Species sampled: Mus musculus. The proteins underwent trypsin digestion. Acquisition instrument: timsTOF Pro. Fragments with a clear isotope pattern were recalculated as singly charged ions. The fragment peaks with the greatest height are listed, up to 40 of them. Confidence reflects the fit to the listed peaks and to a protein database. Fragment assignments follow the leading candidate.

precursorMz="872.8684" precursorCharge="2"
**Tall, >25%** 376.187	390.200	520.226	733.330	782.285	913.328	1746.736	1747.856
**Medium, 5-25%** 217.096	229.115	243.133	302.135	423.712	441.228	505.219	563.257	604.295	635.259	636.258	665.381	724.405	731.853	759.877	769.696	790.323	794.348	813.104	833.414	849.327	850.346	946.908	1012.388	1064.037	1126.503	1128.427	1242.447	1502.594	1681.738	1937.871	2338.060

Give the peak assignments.
913.33 -> y7, 782.29 -> y6, 390.20 -> b3, 520.23 -> y4, 376.19 -> internal FLD, 733.33 -> b6, 243.13 -> b2, 1242.45 -> y10, 1012.39 -> y8, 1502.59 -> y12, 849.33 -> y7-CH4SO, 635.26 -> y5, 229.12 -> internal LD

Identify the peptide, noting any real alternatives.
IEFLDDVMM(+15.99)DAC(+57.02)NR 0.95

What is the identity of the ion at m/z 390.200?
Assignment for m/z 390.200: b3, i.e. the first 3 residues (IEF), charge 1+.

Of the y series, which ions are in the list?
y4, y5, y6, y7, y8, y10 and y12.

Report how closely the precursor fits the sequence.
Theory gives m/z 872.8706; the error is then -2.5 ppm.